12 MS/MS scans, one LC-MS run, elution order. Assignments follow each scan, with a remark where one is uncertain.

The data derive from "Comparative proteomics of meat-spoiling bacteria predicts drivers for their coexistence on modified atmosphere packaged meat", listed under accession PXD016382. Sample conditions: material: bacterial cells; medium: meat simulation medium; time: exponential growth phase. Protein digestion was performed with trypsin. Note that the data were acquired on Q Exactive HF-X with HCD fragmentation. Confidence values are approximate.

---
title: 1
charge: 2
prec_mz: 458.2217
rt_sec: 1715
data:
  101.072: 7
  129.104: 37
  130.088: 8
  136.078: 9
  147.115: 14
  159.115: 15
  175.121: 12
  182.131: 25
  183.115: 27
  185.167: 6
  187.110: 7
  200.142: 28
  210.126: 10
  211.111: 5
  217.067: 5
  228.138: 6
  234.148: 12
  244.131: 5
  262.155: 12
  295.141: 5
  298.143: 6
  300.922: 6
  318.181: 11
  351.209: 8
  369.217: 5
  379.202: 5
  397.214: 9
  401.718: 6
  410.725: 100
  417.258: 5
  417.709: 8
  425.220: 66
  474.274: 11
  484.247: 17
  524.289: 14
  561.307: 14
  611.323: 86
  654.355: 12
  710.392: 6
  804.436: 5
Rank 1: M(+15.99)NGLSYSK
Confidence: fairly confident, 90%
Peak assignments:
- y_1, 147.12
- y_2, 234.15
- y_3, 397.21
- y_4, 484.25
- y_6, 654.36
- y_1-H2O, 129.10
- y_1-NH3, 130.09
- y_3-H2O, 379.20
- imm Y, 136.08

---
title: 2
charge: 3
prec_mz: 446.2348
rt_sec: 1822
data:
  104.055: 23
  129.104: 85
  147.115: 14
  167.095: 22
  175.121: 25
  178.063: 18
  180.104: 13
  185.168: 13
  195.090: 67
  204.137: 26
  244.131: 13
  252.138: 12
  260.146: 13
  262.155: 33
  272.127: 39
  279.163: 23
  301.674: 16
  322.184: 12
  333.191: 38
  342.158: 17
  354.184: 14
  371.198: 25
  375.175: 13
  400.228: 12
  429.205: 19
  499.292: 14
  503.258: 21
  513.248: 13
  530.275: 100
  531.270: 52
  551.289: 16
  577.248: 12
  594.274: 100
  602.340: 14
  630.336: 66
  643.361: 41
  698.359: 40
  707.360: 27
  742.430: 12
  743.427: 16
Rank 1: MKDGVVIM(+15.99)NASR
Confidence: confident, 99%
Peak assignments:
- y_1, 175.12
- y_2, 262.16
- y_3, 333.19
- y_5, 594.27
- y_6, 707.36
- y_6++, 354.18
- b_2, 260.15
- b_3, 375.18
- b_5, 531.27
- b_6, 630.34
- b_7, 743.43
- y_5-NH3, 577.25
- y_6-CH4SO, 643.36
- y_6-CH4SO++, 322.18
- y_7-CH4SO, 742.43
- y_10-H2O++, 530.28
- a_6, 602.34
- KD internal, 244.13
- DGV internal, 272.13
- DGVV internal, 371.20
- KDGV internal, 400.23
- imm M, 104.06

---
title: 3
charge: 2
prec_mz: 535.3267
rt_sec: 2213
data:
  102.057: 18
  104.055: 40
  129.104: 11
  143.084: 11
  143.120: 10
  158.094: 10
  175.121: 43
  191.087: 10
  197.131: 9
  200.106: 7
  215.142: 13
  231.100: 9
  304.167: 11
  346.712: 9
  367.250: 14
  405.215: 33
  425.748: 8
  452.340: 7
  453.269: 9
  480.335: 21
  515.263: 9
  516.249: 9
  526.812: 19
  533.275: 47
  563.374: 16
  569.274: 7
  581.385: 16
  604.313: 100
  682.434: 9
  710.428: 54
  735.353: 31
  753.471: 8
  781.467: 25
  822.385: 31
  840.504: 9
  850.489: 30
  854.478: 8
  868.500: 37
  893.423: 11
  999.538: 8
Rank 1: RVIMPQGLR
Confidence: tentative, 60%
Next best: none of these (tentative, 40%)
Peak assignments:
- y_1, 175.12
- y_1-NH3, 158.09
- p-NH3++, 526.81
- imm M, 104.06

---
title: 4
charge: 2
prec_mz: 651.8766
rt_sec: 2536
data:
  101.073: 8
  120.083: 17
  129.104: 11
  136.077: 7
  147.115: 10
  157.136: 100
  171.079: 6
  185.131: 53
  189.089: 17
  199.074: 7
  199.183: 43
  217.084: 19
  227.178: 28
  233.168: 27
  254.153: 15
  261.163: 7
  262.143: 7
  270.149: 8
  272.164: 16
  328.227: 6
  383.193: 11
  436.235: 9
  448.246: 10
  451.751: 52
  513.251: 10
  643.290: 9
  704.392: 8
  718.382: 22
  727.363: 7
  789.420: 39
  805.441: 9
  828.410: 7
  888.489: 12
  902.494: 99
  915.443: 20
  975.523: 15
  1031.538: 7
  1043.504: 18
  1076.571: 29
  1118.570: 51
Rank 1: LLTSVAGNVSVDK
Confidence: confident, 99%
Peak assignments:
- y_1, 147.12
- y_2, 262.14
- y_4, 448.25
- y_7, 718.38
- y_8, 789.42
- y_9, 888.49
- y_10, 975.52
- y_11, 1076.57
- b_2, 227.18
- b_3, 328.23
- y_1-H2O, 129.10
- y_9-NH3++, 436.24
- a_2, 199.18
Likely co-fragmented peptide: AISEPTSDEILK (2+), giving b_2 185.13, b_3 272.16, y_6 704.39, y_7 805.44, y_8 902.49, y_9 1031.54, b_10 1043.50, y_10 1118.57

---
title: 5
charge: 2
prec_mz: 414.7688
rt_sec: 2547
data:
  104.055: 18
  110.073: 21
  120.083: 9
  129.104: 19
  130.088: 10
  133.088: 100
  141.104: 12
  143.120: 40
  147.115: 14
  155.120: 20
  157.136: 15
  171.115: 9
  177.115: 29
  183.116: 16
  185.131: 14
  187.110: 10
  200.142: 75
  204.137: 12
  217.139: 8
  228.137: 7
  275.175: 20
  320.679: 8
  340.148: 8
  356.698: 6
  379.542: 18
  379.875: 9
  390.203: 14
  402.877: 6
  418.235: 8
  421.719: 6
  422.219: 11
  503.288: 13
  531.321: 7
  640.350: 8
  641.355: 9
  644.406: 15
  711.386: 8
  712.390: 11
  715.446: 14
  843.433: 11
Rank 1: IALLAAEK
Confidence: fairly confident, 90%
Peak assignments:
- y_1, 147.12
- y_4, 418.24
- y_5, 531.32
- y_6, 644.41
- y_7, 715.45
- b_2, 185.13
- y_1-H2O, 129.10
- y_1-NH3, 130.09
- a_2, 157.14
Likely co-fragmented peptide: NIGIMAHIDAGK (3+), giving y_2 204.14, b_2 228.14, y_3 275.18, y_4 390.20, y_5 503.29, y_6 640.35, y_7 711.39

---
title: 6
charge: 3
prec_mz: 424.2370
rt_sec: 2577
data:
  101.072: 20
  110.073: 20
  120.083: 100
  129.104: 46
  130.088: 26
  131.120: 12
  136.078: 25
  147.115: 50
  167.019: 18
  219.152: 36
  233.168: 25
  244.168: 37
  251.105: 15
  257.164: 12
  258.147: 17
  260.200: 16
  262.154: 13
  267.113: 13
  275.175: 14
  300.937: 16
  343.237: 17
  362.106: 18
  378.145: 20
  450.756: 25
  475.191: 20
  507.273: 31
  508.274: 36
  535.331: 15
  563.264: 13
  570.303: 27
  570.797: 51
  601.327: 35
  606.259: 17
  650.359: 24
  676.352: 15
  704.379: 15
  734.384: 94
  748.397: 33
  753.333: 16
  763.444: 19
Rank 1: IQEHIDFLQK
Confidence: confident, 99%
Peak assignments:
- y_1, 147.12
- y_2, 275.18
- y_4, 535.33
- y_5, 650.36
- y_6, 763.44
- y_7++, 450.76
- y_1-H2O, 129.10
- y_1-NH3, 130.09
- y_2-H2O, 257.16
- y_2-NH3, 258.15
- y_9-H2O++, 570.30
- y_9-NH3++, 570.80
- imm Q, 101.07
- imm H, 110.07
- imm F, 120.08

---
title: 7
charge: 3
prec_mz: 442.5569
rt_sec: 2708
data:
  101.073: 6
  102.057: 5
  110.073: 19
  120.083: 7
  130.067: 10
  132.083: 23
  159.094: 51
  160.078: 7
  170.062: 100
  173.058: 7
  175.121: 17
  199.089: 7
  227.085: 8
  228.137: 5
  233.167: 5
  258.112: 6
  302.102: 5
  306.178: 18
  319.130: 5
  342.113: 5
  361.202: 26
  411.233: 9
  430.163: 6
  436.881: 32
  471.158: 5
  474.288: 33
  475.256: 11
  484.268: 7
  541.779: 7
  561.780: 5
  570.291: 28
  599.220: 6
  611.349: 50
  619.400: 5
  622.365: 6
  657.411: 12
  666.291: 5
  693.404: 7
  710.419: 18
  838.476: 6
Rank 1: WGDEQVHIWR
Confidence: confident, 99%
Peak assignments:
- y_1, 175.12
- y_2, 361.20
- y_3, 474.29
- y_4, 611.35
- y_4++, 306.18
- y_5, 710.42
- y_6, 838.48
- y_7++, 484.27
- y_8++, 541.78
- y_9++, 570.29
- y_6-NH3++, 411.23
- y_7-H2O++, 475.26
- y_9-NH3++, 561.78
- b_5-NH3, 599.22
- p-NH3+++, 436.88
- GD internal, 173.06
- QV internal, 228.14
- EQ internal, 258.11
- GDE internal, 302.10
- GDEQ internal, 430.16
- imm Q, 101.07
- imm E, 102.06
- imm H, 110.07
- imm W, 159.09

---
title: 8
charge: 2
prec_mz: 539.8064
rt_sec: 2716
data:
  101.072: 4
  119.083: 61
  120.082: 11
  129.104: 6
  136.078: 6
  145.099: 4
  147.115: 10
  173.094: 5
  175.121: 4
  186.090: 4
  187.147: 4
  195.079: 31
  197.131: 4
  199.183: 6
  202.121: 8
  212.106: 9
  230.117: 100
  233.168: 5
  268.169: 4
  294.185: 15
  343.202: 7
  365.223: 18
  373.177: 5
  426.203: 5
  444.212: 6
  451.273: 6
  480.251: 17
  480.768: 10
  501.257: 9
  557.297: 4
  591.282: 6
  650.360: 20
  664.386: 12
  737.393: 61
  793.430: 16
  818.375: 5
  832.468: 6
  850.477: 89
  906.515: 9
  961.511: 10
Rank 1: ATIENVLYR
Confidence: fairly confident, 90%
Peak assignments:
- y_1, 175.12
- y_3, 451.27
- y_5, 664.39
- y_6, 793.43
- y_7, 906.52
- b_2, 173.09
- b_3-H2O, 268.17
- a_2, 145.10
- imm Y, 136.08
Likely co-fragmented peptide: TQLSGIDAFK (2+), giving y_1 147.12, b_2 230.12, y_2 294.19, b_3 343.20, y_3 365.22, y_4 480.25, y_6 650.36, y_7 737.39, y_8 850.48

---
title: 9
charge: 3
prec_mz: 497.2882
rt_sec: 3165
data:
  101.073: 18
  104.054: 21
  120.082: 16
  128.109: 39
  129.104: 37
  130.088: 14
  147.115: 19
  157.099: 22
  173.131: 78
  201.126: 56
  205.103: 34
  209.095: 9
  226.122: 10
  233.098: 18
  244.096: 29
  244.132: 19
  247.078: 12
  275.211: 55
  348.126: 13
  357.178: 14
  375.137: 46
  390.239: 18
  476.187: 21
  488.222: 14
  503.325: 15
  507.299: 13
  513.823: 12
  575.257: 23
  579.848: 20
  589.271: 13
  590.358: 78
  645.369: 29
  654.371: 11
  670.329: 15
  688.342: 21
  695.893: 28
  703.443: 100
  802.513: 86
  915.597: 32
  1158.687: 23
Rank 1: VTMDQIVISLDKK
Confidence: confident, 99%
Peak assignments:
- y_1, 147.12
- y_2, 275.21
- y_3, 390.24
- y_4, 503.33
- y_5, 590.36
- y_6, 703.44
- y_7, 802.51
- y_8, 915.60
- y_10, 1158.69
- y_10++, 579.85
- y_11++, 645.37
- y_12++, 695.89
- b_2, 201.13
- b_5, 575.26
- b_6, 688.34
- y_1-H2O, 129.10
- y_1-NH3, 130.09
- y_9-NH3++, 513.82
- b_6-H2O, 670.33
- a_2, 173.13
- TM-CO internal, 205.10
- TM internal, 233.10
- DQ internal, 244.10
- DK internal, 244.13
- MD internal, 247.08
- TMD internal, 348.13
- DQI internal, 357.18
- MDQ internal, 375.14
- TMDQ internal, 476.19
- MDQI internal, 488.22
- imm Q, 101.07
- imm M, 104.05

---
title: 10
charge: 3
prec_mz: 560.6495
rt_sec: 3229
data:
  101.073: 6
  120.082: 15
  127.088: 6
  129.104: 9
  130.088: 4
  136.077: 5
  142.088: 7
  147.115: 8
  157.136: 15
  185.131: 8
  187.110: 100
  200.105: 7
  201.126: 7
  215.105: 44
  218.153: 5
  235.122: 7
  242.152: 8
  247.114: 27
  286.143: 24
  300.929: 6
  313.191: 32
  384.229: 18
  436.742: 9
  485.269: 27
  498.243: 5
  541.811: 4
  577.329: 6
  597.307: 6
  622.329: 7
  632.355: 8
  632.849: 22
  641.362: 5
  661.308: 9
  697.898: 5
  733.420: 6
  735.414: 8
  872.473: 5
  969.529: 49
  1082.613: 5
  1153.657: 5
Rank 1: DVALQALPHLMTTAAK
Confidence: confident, 99%
Peak assignments:
- y_1, 147.12
- y_2, 218.15
- y_6, 622.33
- y_7, 735.41
- y_8, 872.47
- y_8++, 436.74
- y_9, 969.53
- y_9++, 485.27
- y_10, 1082.61
- y_10++, 541.81
- y_11, 1153.66
- y_11++, 577.33
- y_12++, 641.36
- y_13++, 697.90
- y_14++, 733.42
- b_2, 215.11
- b_3, 286.14
- y_1-H2O, 129.10
- y_1-NH3, 130.09
- y_2-NH3, 201.13
- y_12-H2O++, 632.36
- y_12-NH3++, 632.85
- a_2, 187.11
- AL-CO internal, 157.14
- AL internal, 185.13
- QA internal, 200.11
- PH internal, 235.12
- LQ internal, 242.15
- ALQ internal, 313.19
- ALQA internal, 384.23
- imm Q, 101.07

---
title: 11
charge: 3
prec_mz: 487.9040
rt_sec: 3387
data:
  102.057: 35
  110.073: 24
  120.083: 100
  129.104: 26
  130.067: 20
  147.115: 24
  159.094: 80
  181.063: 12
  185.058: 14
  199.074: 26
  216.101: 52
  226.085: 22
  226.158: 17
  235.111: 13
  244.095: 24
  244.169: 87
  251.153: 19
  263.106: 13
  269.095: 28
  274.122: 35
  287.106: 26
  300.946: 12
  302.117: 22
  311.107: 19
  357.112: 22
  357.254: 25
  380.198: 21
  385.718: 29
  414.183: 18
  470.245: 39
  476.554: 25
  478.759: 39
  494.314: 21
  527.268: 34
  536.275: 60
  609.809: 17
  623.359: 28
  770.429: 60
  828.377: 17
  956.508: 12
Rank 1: NEFDWFEHLPK
Confidence: confident, 99%
Peak assignments:
- y_1, 147.12
- y_2, 244.17
- y_3, 357.25
- y_4, 494.31
- y_5, 623.36
- y_6, 770.43
- y_6++, 385.72
- y_7, 956.51
- y_7++, 478.76
- y_8++, 536.28
- y_9++, 609.81
- b_2, 244.10
- y_1-H2O, 129.10
- y_2-H2O, 226.16
- y_7-NH3++, 470.25
- y_8-H2O++, 527.27
- b_2-H2O, 226.09
- a_2, 216.10
- FD-CO internal, 235.11
- HL internal, 251.15
- FD internal, 263.11
- DW-CO internal, 274.12
- DW internal, 302.12
- EHL internal, 380.20
- FEH internal, 414.18
- imm E, 102.06
- imm H, 110.07
- imm F, 120.08
- imm W, 159.09

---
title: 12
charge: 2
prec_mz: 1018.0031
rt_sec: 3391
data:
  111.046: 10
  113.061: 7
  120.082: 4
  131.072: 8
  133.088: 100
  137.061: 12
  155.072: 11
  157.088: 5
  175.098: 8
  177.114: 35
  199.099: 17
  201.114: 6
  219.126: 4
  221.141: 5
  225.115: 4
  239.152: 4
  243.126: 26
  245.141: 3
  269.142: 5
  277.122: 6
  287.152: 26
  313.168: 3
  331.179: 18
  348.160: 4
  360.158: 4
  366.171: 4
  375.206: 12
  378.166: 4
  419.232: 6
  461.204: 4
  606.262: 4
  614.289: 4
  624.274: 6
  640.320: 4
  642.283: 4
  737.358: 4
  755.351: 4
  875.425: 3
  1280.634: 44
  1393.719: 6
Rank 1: FETTYIPVTEVDAYMQK
Confidence: fairly confident, 90%
Peak assignments:
- y_5, 640.32
- y_12, 1393.72
- b_2, 277.12
- b_3, 378.17
- b_5, 642.28
- b_6, 755.35
- b_11, 1280.63
- b_3-H2O, 360.16
- b_4-H2O, 461.20
- b_5-H2O, 624.27
- b_6-H2O, 737.36
- a_5, 614.29
- TTY-H2O internal, 348.16
- TTY internal, 366.17
- imm F, 120.08